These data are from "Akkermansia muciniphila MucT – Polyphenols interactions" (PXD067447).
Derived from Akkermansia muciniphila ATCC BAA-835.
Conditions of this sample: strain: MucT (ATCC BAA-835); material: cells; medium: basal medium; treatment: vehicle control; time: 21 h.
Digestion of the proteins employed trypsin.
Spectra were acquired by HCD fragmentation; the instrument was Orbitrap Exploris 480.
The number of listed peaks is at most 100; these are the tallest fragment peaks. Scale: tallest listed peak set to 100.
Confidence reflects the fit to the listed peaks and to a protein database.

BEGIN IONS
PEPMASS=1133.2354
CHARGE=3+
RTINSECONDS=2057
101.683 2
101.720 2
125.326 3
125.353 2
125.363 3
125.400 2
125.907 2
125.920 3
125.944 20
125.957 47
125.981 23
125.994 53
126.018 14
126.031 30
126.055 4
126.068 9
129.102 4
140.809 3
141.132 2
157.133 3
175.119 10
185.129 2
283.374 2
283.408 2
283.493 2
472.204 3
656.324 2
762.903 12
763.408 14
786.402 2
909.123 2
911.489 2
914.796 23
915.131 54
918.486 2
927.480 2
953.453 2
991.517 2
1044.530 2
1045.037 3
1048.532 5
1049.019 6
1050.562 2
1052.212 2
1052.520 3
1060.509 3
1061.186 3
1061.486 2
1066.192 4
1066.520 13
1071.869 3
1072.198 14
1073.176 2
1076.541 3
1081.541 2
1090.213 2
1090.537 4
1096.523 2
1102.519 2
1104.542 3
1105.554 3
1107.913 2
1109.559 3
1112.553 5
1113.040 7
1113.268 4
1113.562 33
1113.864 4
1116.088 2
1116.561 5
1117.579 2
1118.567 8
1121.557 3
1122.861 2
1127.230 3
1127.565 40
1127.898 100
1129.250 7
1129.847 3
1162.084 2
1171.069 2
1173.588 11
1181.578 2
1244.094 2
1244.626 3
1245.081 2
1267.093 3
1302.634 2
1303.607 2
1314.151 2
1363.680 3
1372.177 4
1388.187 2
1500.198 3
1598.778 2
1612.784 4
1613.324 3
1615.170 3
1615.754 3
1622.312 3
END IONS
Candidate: IAPTGTDVRFDENQISEGRNFANKLYNATR
Probability correct: 0.90
Formula: C146H229N45O49; Precursor mass error: +1.0 ppm; Backbone bonds with an ion: 11 of 29; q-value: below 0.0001; Precursor neutral mass: 3396.684 Da; Residues whose order the peaks leave open: I1-A2, P3-D7, V8-R9, F10-D11, I15-E17, G18-F21, A22-N23, K24-T29
Fragment annotation: 175.119 y1 | 1050.562 y9 | 762.903 y13 2+ | 927.480 y16 2+ | 991.517 y17 2+ | 1048.532 y18 2+ | 1113.040 y19 2+ | 1244.094 y21 2+ | 185.129 b2 | 656.324 b7 | 911.489 b9 | 1173.588 b11 | 1302.634 b12 | 1267.093 b23 2+ | 918.486 y16-H2O 2+ | 1104.542 y19-NH3 2+ | 1598.778 y28-NH3 2+ | 157.133 a2 | 1127.230 p-H2O 3+ | 1127.565 p-NH3 3+ | 763.408 y13 2+ isotope | 1127.898 p-NH3 3+ isotope